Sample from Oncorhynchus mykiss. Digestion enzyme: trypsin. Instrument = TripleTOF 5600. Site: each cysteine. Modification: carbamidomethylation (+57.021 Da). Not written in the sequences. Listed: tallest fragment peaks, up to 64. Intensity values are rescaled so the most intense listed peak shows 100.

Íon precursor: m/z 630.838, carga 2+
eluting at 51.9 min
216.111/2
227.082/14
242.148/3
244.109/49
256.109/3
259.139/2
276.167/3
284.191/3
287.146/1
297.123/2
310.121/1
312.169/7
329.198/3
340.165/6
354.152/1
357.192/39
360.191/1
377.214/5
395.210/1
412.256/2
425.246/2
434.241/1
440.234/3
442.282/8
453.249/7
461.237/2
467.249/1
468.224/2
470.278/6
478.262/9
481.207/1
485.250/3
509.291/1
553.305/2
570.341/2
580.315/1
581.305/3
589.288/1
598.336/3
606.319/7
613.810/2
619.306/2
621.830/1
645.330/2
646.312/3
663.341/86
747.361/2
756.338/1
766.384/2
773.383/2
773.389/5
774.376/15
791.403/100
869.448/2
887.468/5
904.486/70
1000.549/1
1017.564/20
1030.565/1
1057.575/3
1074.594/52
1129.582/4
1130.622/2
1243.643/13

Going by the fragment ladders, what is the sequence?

The precursor m/z of 630.838 at charge 2+ translates to a neutral mass of 1259.661 Da.

The y series goes from the C-terminus, and its starting value is water plus a proton (19.018):
y2 276.167: +257.149 = tentatively E + K, or R + T, order unknown
y3 377.214: +101.047 = T
y4 478.262: +101.048 = T
y5 606.319: +128.057 = Q
y6 663.341: +57.022 = G
y7 791.403: +128.062 = Q
y8 904.486: +113.083 = L/I
y9 1017.564: +113.078 = L/I
y10 1074.594: +57.030 = G
Going from the last y ion to the whole peptide (MH+): 186.07 = W

From the N-terminus, the b series, with one proton (1.007) as its origin:
b2 244.109: +243.102 = tentatively D + Q, or E + N, or G + W, order unknown
b3 357.192: +113.083 = L/I
b4 470.278: +113.086 = L/I
b5 598.336: +128.058 = Q

So far the sequence reads WGLLQGQTT[257.149 Da], with masses in place of the unread parts. Leu and Ile weigh the same, so both are written L.

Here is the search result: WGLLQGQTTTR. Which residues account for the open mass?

- TR: calculated 257.149, observed 257.149
Total: 1259.662 Da calculated, 1259.661 Da from the precursor.

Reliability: 99%
Peaks accounted for:
a2 216.111
int LQ 242.148
b2 244.109
y2-NH3 259.139
y2 276.167
a3 329.198
b3 357.192
y3-NH3 360.191
y3 377.214
int GLLQ 412.256
a4 442.282
y4-NH3 461.237
b4 470.278
y4 478.262
y9^2+ 509.291
a5 570.341
b5-NH3 581.305
y5-NH3 589.288
b5 598.336
y5 606.319
prec-H2O^2+ 621.830
y6-H2O 645.330
y6-NH3 646.312
y6 663.341
b7-NH3 766.384
y7-H2O 773.389
y7-NH3 774.376
y7 791.403
y8-NH3 887.468
y8 904.486
y9-NH3 1000.549
y9 1017.564
y10-NH3 1057.575
y10 1074.594